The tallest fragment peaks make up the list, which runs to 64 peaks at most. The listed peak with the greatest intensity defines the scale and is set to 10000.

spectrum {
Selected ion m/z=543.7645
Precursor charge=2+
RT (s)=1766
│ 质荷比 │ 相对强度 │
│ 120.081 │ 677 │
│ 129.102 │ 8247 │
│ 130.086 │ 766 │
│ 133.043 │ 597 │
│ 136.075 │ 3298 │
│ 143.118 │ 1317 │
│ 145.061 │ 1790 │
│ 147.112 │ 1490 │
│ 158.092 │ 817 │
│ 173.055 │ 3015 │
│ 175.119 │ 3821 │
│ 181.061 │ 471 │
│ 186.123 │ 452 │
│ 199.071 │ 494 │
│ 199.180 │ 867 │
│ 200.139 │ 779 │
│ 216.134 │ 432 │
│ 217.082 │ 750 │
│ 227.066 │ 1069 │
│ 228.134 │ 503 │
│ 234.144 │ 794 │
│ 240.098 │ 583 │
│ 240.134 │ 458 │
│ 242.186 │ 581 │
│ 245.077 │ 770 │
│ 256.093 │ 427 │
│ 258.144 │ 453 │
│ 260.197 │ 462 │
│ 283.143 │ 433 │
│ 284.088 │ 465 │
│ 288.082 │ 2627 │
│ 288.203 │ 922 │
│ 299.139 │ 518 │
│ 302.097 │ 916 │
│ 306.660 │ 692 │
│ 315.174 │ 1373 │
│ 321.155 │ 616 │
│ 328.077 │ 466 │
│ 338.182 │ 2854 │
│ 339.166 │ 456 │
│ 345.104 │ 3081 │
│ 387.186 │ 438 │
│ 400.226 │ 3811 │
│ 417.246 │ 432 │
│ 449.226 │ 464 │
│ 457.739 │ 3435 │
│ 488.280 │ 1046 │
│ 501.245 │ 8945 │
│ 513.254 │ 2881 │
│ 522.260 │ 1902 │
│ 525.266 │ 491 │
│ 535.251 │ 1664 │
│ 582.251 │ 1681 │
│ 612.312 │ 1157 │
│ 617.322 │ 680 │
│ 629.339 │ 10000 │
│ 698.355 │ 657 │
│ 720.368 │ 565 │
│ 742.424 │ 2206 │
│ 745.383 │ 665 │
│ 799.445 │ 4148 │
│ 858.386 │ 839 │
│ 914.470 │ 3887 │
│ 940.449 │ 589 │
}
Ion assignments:
y1 175.119
y2 338.182
y3 501.245
y4 629.339
y4++ 315.174
y5 742.424
y6 799.445
y6++ 400.226
y7 914.470
y7++ 457.739
b1 173.055
b2 288.082
b3 345.104
y1-NH3 158.092
y2-NH3 321.155
y4-NH3 612.312
y4-NH3++ 306.660
y7-NH3++ 449.226
a1 145.061
prec-NH3++ 535.251
int. LK 242.186
Y immonium 136.075
Top hit: (+43.01)-EDGLKYYR [confident, 99%]
Formula: C48H71N13O16 | Monoisotopic mass: 1085.5142 Da | Mass error: +0.3 ppm | Cleavages seen: 7 of 7 | From protein: Pyruvate dehydrogenase E1 component subunit alpha, somatic form, mitochondrial (PDHA1, P08559) | Residues: 59-66 | Neutral mass: 1085.514 Da

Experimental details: Source organism: Homo sapiens. Proteolysis: trypsin. Ion dissociation was performed by HCD.